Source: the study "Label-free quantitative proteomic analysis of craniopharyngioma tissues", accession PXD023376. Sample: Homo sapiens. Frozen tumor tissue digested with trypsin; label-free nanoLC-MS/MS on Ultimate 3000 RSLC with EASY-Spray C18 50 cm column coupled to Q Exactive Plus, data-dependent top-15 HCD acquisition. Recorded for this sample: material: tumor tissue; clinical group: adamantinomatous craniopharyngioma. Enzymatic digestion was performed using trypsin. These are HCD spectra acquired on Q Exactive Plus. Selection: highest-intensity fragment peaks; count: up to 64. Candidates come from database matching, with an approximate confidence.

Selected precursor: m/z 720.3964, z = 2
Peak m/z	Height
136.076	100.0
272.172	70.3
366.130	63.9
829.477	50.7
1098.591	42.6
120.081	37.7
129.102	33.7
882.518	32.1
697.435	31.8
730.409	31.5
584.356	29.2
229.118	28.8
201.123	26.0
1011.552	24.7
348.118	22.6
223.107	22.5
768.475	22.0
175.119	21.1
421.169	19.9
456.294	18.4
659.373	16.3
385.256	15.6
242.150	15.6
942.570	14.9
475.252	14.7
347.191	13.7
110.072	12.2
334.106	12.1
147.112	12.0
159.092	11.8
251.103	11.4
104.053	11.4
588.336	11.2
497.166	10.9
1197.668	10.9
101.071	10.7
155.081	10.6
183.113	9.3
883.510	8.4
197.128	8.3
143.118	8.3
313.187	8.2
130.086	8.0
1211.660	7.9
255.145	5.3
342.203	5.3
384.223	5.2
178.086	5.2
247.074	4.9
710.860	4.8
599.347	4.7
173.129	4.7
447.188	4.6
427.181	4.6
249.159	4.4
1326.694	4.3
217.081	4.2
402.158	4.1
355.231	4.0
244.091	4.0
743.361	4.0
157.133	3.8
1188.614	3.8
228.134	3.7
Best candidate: LDLSENAIQAIPR
ID confidence: 0.99
Chemical formula: C62H106N18O21
Monoisotopic mass: 1438.7780 Da
Precursor mass error: +0.2 ppm
Backbone bonds with an ion: 12 of 12
Source protein: Slit homolog 1 protein (SLIT1, O75093)
Order taken from the database: none
Peak assignments: imm Q at 101.071, y(1) at 175.119, a(2) at 201.123, b(2) at 229.118, y(2)-NH3 at 255.145, y(2) at 272.172, int(AIQ) at 313.187, b(3) at 342.203, int(AIQA) at 384.223, y(3) at 385.256, y(4) at 456.294, y(5) at 584.356, y(6) at 697.435, b(7) at 743.361, y(7) at 768.475, y(8) at 882.518, y(9) at 1011.552, y(10) at 1098.591, y(12) at 1326.694